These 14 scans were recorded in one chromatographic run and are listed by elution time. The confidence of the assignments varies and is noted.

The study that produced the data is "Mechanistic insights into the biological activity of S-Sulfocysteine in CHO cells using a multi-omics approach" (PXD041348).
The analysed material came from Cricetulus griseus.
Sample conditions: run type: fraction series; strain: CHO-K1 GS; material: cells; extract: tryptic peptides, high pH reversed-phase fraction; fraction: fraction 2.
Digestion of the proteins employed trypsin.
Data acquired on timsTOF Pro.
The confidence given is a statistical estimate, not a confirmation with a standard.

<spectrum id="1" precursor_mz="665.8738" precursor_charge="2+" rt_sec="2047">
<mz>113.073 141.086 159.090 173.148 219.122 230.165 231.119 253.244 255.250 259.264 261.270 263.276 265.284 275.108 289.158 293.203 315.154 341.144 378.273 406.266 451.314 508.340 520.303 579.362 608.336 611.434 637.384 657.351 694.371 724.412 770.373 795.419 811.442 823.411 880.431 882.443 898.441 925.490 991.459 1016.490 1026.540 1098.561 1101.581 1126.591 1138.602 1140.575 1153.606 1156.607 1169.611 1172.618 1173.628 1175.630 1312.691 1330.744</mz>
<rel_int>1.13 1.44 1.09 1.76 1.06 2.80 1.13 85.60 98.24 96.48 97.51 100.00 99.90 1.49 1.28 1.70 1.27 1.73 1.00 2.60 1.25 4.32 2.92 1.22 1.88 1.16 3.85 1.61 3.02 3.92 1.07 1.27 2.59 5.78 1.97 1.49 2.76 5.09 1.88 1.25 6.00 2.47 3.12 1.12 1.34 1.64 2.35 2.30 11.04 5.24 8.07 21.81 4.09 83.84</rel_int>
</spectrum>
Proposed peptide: (+304.21)-TNSSEGK(+304.21) (85%) / (+304.21)-TSNSEGK(+304.21) (5%)
Modified residues: a TMTpro tag on the N-terminus and a TMTpro tag on K7
Elemental formula: C43[13C]14H97N11[15N]4O20
Calculated monoisotopic mass: 1329.7385 Da
Error: -4.1 ppm
Order taken from the database: none
Peak identities for the first candidate: 378.27 is a1 | 406.27 is b1 | 451.31 is y1 | 508.34 is y2 | 520.30 is b2 | 637.38 is y3 | 657.35 is parent-NH3^2 | 694.37 is b4 | 724.41 is y4 | 795.42 is a5 | 811.44 is y5 | 823.41 is b5 | 880.43 is b6 | 925.49 is y6 | 1330.74 is parent

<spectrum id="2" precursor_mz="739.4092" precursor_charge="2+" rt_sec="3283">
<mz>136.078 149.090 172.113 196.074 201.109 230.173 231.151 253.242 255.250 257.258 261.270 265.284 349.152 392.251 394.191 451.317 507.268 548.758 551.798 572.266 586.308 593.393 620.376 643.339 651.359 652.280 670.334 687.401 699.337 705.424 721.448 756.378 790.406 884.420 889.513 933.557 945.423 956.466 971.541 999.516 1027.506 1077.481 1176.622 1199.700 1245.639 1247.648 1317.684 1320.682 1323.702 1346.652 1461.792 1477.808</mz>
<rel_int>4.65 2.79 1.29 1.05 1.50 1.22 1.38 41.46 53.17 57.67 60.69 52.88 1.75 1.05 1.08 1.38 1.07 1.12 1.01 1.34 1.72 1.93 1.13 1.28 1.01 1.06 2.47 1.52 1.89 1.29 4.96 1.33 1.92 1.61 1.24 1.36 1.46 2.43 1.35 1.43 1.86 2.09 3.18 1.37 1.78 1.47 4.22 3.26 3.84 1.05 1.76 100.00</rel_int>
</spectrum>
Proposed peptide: (+304.21)-SDYSQAAK(+304.21) (90%)
Modified residues: a TMTpro tag on the N-terminus and a TMTpro tag on K8
Elemental formula: C52[13C]14H106N12[15N]4O21
Calculated monoisotopic mass: 1476.8070 Da
Error: -2.1 ppm
Order taken from the database: none
Peak identities: 136.08 is immonium Y | 392.25 is b1 | 451.32 is y1 | 507.27 is b2 | 593.39 is y3 | 670.33 is b3 | 721.45 is y4 | 956.47 is b6 | 971.54 is y6 | 1027.51 is b7 | 1477.81 is parent

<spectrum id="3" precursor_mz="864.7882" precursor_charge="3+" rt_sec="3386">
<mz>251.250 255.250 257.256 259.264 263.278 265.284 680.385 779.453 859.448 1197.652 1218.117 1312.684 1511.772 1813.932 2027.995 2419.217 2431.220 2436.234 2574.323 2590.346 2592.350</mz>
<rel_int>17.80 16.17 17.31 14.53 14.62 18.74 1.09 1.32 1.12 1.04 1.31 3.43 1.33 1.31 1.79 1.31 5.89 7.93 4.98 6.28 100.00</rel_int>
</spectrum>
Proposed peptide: (+304.21)-C(+57.02)QGK(+304.21)DDQASSGAVDNK(+304.21) (90%)
Modified residues: a TMTpro tag on the N-terminus, carbamidomethylation on C1, a TMTpro tag on K4 and a TMTpro tag on K16
Elemental formula: C88[13C]21H181N25[15N]6O38S
Calculated monoisotopic mass: 2591.3431 Da
Error: -0.1 ppm
Order taken from the database: C1-D5, Q7-A8, S9-A12, N15-K16
Peak identities: 680.39 is y3 | 779.45 is y4 | 1197.65 is b5 | 1312.68 is b6 | 1511.77 is b8 | 1813.93 is b12 | 2028.00 is b14 | 2592.35 is parent

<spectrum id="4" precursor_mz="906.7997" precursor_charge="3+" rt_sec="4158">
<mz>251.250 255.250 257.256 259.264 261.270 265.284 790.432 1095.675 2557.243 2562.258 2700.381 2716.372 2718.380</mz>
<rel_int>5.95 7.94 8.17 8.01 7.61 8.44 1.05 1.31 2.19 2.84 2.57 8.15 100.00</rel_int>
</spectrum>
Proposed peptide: (+304.21)-TEQK(+304.21)PGSAGDGSTASFPETSR (60%) / something unlisted (40%)
Peak identities: 790.43 is b10^2 | 1095.68 is b4 | 2718.38 is parent

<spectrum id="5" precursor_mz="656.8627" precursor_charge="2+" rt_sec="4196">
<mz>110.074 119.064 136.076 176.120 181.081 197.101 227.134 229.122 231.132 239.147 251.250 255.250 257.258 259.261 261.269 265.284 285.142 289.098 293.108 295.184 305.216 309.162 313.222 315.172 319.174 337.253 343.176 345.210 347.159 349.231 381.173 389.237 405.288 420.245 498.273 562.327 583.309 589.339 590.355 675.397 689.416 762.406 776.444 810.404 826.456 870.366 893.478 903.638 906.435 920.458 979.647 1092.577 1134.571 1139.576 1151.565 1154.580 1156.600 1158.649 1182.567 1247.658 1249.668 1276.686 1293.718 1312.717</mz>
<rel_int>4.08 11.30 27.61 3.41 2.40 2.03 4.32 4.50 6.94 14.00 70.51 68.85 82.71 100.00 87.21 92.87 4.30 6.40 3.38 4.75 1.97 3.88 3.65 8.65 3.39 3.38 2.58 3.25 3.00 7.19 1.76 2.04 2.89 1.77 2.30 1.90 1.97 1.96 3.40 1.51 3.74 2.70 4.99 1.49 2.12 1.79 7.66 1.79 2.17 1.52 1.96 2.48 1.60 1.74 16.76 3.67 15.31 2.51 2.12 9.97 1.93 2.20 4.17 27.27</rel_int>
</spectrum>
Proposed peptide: (+304.21)-DGLVSYQAR (90%)
Modified residues: a TMTpro tag on the N-terminus
Elemental formula: C51[13C]7H94N14[15N]2O18
Calculated monoisotopic mass: 1311.7108 Da
Error: +0.1 ppm
Order taken from the database: G2-L3, Y6-R9
Peak identities: 136.08 is immonium Y | 305.22 is tag ion | 420.25 is b1 | 590.36 is b3 | 689.42 is b4 | 776.44 is b5 | 893.48 is y8 | 1312.72 is parent

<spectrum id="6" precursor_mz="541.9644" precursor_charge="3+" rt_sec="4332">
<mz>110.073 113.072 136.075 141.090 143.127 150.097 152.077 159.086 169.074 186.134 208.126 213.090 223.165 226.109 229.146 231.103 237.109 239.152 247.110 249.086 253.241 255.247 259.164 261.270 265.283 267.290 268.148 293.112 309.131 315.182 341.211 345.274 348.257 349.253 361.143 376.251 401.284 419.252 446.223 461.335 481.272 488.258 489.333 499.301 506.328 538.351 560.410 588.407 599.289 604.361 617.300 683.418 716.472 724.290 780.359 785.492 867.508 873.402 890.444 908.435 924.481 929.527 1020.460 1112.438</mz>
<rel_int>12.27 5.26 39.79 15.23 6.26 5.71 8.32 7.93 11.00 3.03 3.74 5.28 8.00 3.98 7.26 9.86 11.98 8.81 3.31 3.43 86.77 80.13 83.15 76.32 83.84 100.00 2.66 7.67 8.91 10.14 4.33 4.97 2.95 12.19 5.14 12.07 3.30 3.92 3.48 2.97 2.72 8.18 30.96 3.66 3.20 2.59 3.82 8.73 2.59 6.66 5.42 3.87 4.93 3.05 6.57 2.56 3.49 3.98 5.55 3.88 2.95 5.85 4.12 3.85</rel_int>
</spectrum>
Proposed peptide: (+304.21)-ALVQQYEGQQR (90%)
Modified residues: a TMTpro tag on the N-terminus
Elemental formula: C64[13C]7H115N19[15N]2O22
Calculated monoisotopic mass: 1622.8701 Da
Error: +0.8 ppm
Order taken from the database: G8-R11
Peak identities: 136.08 is immonium Y | 348.26 is a1 | 376.25 is b1 | 461.34 is a2 | 488.26 is y4 | 489.33 is b2 | 560.41 is a3 | 588.41 is b3 | 599.29 is y5-H2O | 617.30 is y5 | 716.47 is b4 | 780.36 is y6 | 908.44 is y7

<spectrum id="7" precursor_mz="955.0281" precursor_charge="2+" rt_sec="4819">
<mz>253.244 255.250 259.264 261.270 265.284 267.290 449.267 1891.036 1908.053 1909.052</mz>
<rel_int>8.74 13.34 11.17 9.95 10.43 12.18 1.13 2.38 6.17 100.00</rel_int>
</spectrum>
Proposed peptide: (+304.21)-GSPGGLGSPSVEEK(+304.21) (60%) / something unlisted (40%)
Peak identities: 449.27 is b2 | 1909.05 is parent

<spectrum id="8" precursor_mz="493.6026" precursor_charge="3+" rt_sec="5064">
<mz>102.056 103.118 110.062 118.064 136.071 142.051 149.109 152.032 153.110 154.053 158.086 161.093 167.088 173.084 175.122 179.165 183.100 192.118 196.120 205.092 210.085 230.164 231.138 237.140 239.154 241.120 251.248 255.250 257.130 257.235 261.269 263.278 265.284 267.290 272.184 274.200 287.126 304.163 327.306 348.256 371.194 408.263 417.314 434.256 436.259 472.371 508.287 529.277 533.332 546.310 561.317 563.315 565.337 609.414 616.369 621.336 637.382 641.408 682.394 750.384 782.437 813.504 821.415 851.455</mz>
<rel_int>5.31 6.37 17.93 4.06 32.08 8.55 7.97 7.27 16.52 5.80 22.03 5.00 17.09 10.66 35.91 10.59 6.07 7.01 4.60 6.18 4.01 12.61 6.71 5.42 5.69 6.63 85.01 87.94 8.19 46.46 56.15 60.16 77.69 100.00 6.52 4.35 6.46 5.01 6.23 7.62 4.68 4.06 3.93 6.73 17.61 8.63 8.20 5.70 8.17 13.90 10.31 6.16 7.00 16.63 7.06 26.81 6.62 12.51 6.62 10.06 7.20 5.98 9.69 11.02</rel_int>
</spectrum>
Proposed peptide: (+304.21)-MANEAILQER (90%)
Modified residues: a TMTpro tag on the N-terminus
Elemental formula: C56[13C]7H108N16[15N]2O20S
Calculated monoisotopic mass: 1477.7884 Da
Error: -1.6 ppm
Order taken from the database: A2-N3, I6-Q8
Peak identities: 102.06 is immonium E | 175.12 is y1 | 304.16 is y2 | 408.26 is a1 | 436.26 is b1 | 621.34 is b3 | 750.38 is b4 | 821.42 is b5

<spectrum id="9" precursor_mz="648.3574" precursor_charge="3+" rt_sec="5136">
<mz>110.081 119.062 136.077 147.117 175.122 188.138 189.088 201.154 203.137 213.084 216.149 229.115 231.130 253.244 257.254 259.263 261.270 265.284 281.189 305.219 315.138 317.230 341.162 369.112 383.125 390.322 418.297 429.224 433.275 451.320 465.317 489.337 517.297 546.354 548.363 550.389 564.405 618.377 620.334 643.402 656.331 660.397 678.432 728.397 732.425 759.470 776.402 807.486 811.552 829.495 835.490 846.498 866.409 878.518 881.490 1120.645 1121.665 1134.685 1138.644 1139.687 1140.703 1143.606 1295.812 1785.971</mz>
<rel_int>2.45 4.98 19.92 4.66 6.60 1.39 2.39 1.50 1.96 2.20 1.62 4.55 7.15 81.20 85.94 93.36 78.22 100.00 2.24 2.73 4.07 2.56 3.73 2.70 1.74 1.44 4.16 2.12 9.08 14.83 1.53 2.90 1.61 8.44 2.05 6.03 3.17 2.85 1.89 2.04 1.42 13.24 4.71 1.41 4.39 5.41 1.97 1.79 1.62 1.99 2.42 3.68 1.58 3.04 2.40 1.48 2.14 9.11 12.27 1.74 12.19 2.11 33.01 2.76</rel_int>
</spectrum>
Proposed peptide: (+304.21)-QINVSTDDSEVK(+304.21) (90%)
Modified residues: a TMTpro tag on the N-terminus and a TMTpro tag on K12
Elemental formula: C70[13C]14H141N17[15N]4O30
Calculated monoisotopic mass: 1942.0504 Da
Error: -0.0 ppm
Order taken from the database: T6-D7, D8-E10
Peak identities: 433.28 is b1 | 451.32 is y1 | 546.35 is b2 | 550.39 is y2 | 660.40 is b3 | 759.47 is b4 | 846.50 is b5 | 881.49 is y5

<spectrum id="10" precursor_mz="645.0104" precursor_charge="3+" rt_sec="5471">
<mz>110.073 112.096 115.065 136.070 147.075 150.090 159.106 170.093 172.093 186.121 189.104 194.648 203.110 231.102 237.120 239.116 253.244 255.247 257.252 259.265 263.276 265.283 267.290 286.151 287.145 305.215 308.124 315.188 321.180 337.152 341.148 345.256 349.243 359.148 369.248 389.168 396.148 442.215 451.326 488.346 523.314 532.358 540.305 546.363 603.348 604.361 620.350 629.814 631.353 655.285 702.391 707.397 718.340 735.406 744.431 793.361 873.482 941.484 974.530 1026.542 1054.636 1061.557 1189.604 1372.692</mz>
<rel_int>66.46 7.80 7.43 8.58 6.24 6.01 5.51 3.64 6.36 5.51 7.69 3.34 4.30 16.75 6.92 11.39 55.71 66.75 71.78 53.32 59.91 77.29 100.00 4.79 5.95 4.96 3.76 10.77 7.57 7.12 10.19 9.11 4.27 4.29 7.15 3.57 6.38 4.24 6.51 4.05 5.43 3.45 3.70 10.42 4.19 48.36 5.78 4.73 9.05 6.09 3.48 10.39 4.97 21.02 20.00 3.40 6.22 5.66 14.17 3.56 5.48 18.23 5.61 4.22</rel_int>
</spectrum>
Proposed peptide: (+304.21)-LADMHSTEISLQQR (99%)
Modified residues: a TMTpro tag on the N-terminus
Elemental formula: C75[13C]7H138N22[15N]2O27S
Calculated monoisotopic mass: 1932.0060 Da
Error: +1.8 ppm
Order taken from the database: L1-D3, S10-R14
Peak identities: 110.07 is immonium H | 286.15 is y2-NH3 | 305.22 is tag ion | 604.36 is b3 | 631.35 is y5 | 735.41 is b4 | 744.43 is y6 | 873.48 is y7 | 941.48 is b6-H2O | 974.53 is y8 | 1061.56 is y9 | 1189.60 is b8

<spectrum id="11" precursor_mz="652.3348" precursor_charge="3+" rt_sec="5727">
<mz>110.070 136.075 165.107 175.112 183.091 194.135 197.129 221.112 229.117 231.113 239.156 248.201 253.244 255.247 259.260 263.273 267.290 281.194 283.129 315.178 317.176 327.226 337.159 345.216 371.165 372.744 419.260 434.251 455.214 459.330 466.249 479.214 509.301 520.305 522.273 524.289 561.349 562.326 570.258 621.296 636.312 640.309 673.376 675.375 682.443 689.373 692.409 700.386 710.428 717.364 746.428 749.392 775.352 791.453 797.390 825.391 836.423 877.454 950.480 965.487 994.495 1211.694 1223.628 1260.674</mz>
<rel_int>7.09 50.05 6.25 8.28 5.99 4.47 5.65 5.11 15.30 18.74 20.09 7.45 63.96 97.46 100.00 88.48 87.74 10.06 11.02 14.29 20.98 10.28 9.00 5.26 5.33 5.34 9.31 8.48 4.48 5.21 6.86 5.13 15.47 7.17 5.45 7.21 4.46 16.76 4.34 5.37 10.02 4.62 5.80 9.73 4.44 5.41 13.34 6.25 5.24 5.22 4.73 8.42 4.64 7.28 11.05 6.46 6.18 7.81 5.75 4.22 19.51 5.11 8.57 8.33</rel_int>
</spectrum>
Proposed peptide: (+304.21)-GFPSQEQQLEFQGR (90%)
Modified residues: a TMTpro tag on the N-terminus
Elemental formula: C80[13C]7H132N22[15N]2O27
Calculated monoisotopic mass: 1953.9869 Da
Error: -2.2 ppm
Order taken from the database: P3-E6, E10-R14
Peak identities: 509.30 is b2 | 636.31 is y5 | 675.38 is b4-H2O | 749.39 is y6 | 797.39 is y13^2 | 877.45 is y7 | 950.48 is b6

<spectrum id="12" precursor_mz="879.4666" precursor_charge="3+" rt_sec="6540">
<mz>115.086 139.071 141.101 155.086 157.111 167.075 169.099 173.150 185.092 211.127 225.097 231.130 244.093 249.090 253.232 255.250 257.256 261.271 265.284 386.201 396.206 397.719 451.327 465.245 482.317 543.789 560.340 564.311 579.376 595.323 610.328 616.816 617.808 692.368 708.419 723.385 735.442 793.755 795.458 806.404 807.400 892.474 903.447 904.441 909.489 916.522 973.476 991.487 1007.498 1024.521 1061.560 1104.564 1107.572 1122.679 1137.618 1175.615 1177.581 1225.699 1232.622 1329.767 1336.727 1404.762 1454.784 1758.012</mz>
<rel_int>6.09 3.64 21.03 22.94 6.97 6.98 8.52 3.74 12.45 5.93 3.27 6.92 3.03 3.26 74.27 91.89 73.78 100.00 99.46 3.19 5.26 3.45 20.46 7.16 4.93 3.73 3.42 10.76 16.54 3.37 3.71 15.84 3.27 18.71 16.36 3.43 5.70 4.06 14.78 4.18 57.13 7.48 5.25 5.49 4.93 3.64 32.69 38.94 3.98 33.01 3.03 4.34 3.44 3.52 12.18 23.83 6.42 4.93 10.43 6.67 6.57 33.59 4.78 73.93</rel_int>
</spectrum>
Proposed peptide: (+304.21)-C(+57.02)VQDPSLAGPAVLDNSEQK(+304.21) (99%)
Modified residues: a TMTpro tag on the N-terminus, carbamidomethylation on C1 and a TMTpro tag on K19
Elemental formula: C100[13C]14H188N26[15N]4O38S
Calculated monoisotopic mass: 2635.3773 Da
Error: +0.3 ppm
Order taken from the database: P10-V12
Peak identities: 451.33 is y1 | 465.25 is b1 | 564.31 is b2 | 579.38 is y2 | 610.33 is y8-NH3^2 | 692.37 is b3 | 708.42 is y3 | 795.46 is y4 | 807.40 is b4 | 892.47 is y5-NH3 | 904.44 is b5 | 909.49 is y5 | 973.48 is b6-H2O | 991.49 is b6 | 1007.50 is y6-NH3 | 1024.52 is y6 | 1104.56 is b7 | 1137.62 is y7 | 1175.62 is b8 | 1232.62 is b9 | 1404.76 is y10

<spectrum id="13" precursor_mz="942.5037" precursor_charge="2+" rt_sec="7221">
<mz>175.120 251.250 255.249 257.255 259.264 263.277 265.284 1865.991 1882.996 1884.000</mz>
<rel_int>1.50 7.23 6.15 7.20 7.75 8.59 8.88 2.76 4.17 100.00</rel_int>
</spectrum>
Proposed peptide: (+304.21)-LLTEEGQSLGTFER (60%) / something unlisted (40%)
Peak identities: 175.12 is y1 | 1884.00 is parent

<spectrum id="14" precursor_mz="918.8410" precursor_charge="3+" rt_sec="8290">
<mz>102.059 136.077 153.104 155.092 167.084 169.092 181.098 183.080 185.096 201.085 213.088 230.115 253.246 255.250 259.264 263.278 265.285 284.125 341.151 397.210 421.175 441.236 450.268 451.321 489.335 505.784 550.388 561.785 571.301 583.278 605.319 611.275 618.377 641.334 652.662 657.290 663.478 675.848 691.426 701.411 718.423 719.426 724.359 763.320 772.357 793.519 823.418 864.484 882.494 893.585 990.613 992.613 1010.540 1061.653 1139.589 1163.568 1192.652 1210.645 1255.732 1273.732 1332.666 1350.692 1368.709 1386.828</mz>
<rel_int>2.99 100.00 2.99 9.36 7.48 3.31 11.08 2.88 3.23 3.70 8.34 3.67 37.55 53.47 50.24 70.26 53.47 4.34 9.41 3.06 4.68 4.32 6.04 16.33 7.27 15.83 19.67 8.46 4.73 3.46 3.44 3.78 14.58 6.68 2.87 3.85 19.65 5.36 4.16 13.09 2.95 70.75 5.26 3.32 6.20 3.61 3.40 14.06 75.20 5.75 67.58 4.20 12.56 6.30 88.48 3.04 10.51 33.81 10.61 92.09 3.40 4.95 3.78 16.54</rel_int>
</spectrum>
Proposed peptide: (+304.21)-AIETYQEAASLPDAPTELVK(+304.21) (99%)
Modified residues: a TMTpro tag on the N-terminus and a TMTpro tag on K20
Elemental formula: C111[13C]14H202N24[15N]4O40
Calculated monoisotopic mass: 2753.4984 Da
Error: +1.0 ppm
Order taken from the database: A1-I2, A8-S10, P12-D13, P15-E17
Peak identities: 136.08 is immonium Y | 201.09 is EA internal | 213.09 is PD internal | 230.12 is AAS internal | 284.13 is PDA internal | 397.21 is LPDA internal | 421.18 is YQE internal | 441.24 is PTEL internal | 451.32 is y1 | 489.34 is b2 | 550.39 is y2 | 618.38 is b3 | 663.48 is y3 | 691.43 is a4 | 701.41 is b4-H2O | 719.43 is b4 | 864.48 is b5-H2O | 882.49 is b5 | 990.61 is y6 | 1010.54 is b6 | 1061.65 is y7 | 1139.59 is b7 | 1255.73 is y9-H2O | 1273.73 is y9 | 1350.69 is b10-H2O | 1368.71 is b10 | 1386.83 is y10